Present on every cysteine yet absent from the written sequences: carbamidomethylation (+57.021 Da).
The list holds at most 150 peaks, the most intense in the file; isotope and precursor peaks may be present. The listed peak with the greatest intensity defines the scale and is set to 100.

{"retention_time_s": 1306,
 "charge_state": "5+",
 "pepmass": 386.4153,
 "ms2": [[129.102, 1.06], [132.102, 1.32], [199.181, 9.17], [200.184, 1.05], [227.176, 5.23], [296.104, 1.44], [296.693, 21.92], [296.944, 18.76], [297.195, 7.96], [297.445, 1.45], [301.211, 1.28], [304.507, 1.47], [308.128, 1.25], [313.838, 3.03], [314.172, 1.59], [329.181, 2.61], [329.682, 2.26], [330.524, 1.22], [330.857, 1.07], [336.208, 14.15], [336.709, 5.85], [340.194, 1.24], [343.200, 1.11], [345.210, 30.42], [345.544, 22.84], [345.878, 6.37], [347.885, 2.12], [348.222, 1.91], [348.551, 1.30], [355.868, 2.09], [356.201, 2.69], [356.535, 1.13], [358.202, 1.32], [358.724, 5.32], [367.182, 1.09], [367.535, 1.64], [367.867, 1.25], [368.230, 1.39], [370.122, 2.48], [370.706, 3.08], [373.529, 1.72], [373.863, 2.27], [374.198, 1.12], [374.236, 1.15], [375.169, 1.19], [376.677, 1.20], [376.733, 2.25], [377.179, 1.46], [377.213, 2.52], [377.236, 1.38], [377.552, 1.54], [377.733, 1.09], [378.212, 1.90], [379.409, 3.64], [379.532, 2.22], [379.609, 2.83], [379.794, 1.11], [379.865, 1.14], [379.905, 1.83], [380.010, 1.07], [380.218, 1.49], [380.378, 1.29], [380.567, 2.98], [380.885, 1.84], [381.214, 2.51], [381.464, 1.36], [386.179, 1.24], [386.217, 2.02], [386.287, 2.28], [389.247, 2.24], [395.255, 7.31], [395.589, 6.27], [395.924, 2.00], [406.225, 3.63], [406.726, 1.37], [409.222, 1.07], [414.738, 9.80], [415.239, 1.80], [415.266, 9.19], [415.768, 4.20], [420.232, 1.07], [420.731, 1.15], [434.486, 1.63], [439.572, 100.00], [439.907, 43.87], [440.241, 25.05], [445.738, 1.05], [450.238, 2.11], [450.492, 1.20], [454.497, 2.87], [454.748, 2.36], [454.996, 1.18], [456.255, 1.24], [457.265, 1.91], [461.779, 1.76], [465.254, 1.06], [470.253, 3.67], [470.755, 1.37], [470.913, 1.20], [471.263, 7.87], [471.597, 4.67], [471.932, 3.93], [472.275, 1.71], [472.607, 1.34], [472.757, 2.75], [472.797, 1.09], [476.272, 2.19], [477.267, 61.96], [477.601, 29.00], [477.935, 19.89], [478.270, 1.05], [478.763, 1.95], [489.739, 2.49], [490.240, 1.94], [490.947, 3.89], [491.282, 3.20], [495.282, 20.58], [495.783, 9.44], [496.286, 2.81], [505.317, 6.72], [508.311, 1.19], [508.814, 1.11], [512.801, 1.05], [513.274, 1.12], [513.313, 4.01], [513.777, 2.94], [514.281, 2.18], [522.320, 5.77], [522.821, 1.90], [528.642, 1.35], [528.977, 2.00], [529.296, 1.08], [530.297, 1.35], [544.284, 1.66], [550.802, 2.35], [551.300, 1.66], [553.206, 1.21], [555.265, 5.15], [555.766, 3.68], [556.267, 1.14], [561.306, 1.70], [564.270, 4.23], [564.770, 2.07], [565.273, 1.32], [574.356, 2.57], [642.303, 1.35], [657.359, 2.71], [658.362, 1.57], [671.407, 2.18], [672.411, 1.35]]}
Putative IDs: {"LGNGRLEAQCIDGKKRL": "90%"}
Modifications: only the fixed ones
Formula: C80H142N28O25S
Error: -1.1 ppm
Matched intensity: 10%
Backbone bonds with an ion: 7 of 16
Precursor neutral mass: 1927.040 Da
Peptide ends: one end was not made by the enzyme
Residues whose order the peaks leave open: L1-E7, G13-R16
Fragment annotation:
132.102  y(1)
301.211  y(5)++
330.524  y(8)+++
330.857  y(8)+++ M+1
358.724  y(6)++
370.706  b(7)++
406.225  b(8)++
406.726  b(8)++ M+1
415.266  y(7)++
415.768  y(7)++ M+1
470.253  b(9)++
470.755  b(9)++ M+1
495.282  y(8)++
495.783  y(8)++ M+1
496.286  y(8)++ M+2
550.802  y(9)-NH3++
551.300  y(9)-NH3++ M+1

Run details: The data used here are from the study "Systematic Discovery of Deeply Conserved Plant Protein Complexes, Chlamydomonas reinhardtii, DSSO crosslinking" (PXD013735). Sample origin: Chlamydomonas reinhardtii. Recorded for this sample: run type: fraction series; strain: UTEX 90; material: whole-cell native extract; treatment: DSSO crosslinking (0.5 mM, 1 hour); extract: size exclusion chromatography fraction of native extract; fraction: SEC fraction 15. Cleavage enzyme: chymotrypsin. Setup: Orbitrap Fusion Lumos, CID.